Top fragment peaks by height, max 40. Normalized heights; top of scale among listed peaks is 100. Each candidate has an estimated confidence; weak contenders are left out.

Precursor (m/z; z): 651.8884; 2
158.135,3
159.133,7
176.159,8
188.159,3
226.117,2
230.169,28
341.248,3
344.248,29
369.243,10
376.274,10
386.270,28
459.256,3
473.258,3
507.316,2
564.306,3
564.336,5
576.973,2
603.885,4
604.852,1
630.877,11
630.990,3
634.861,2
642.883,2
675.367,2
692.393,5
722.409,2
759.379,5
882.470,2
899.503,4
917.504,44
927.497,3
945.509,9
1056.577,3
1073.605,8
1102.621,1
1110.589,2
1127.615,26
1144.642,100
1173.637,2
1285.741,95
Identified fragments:
| m/z | ion |
|---|---|
| 376.274 | y1 |
| 507.316 | y2 |
| 564.336 | y3 |
| 692.393 | y4 |
| 917.504 | y6 |
| 459.256 | y6^2 |
| 386.270 | b1 |
| 927.497 | b6 |
| 675.367 | y4-NH3 |
| 722.409 | b4-NH3 |
| 899.503 | a6 |
| 642.883 | p-H2O^2 |
| 230.169 | cleaved tag |
Peptide: [TMT6plex]-RPQQGMK[TMT6plex] (very strong)
Intensity explained: 29%; Species: Nematostella vectensis; Neutral mass: 1301.762 Da

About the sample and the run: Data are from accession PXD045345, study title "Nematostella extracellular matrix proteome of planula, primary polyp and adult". Taxonomy: Nematostella vectensis. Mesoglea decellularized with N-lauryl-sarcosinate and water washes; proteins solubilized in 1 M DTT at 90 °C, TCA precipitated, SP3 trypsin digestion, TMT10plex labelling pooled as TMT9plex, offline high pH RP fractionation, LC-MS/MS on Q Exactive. Experimental condition: material: decellularized mesoglea (extracellular matrix). For digestion, trypsin was used. Spectra from Q Exactive.